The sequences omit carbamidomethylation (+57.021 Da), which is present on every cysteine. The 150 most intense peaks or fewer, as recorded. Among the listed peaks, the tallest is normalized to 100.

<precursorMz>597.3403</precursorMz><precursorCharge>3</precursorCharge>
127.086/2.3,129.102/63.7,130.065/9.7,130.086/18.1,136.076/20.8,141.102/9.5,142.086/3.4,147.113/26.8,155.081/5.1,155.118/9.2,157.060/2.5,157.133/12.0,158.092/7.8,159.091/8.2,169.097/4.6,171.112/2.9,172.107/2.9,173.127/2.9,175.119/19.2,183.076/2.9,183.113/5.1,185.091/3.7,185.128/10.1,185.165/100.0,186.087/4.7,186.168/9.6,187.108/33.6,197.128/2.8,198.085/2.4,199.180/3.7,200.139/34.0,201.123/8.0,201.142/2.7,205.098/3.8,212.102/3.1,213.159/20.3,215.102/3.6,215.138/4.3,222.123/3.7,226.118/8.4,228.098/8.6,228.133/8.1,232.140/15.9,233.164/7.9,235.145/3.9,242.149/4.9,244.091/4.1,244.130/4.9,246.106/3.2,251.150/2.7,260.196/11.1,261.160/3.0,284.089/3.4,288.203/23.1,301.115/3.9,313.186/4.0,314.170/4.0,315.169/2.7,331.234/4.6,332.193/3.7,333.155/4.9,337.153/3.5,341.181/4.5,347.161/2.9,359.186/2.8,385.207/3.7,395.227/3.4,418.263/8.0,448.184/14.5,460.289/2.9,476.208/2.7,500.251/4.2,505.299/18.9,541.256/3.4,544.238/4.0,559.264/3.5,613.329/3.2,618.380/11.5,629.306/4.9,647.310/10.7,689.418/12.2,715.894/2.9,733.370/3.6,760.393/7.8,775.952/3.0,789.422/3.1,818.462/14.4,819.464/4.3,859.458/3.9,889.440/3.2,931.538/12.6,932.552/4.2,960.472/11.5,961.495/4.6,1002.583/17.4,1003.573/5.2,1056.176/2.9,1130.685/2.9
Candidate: LVFGQDKAIEALSSAIK, probability 99%
Mods: none; Calculated mass: 1788.9985 Da; Precursor error: +0.3 ppm; Share of listed intensity explained: 48%; Backbone bonds with an ion: 13 of 16; Residues whose order the peaks leave open: L1-V2, G4-D6
Matched peaks:
* 147.113 = y1
* 260.196 = y2
* 331.234 = y3
* 418.263 = y4
* 505.299 = y5
* 618.380 = y6
* 689.418 = y7
* 818.462 = y8
* 931.538 = y9
* 1002.583 = y10
* 1130.685 = y11
* 715.894 = y14++
* 789.422 = y15++
* 213.159 = b2
* 859.458 = b8
* 129.102 = y1-H2O
* 130.086 = y1-NH3
* 201.123 = y4-NH3++
* 185.165 = a2
* 228.098 = internal SSA-H2O
* 246.106 = internal SSA
* 301.115 = internal GQD
* 314.170 = internal AIE
* 333.155 = internal FGQ
* 385.207 = internal AIEA
* 448.184 = internal FGQD
* 186.168 = a2 M+1
* 819.464 = y8 M+1

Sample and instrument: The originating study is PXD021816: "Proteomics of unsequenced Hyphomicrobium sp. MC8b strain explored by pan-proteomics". Species: Hyphomicrobium sp. MC8b. Recorded for this sample: strain: MC8b; material: cells; medium: mineral minimal medium; time: exponential phase; genome: PRJEB40967. Digest: trypsin. Source instrument: Q Exactive HF.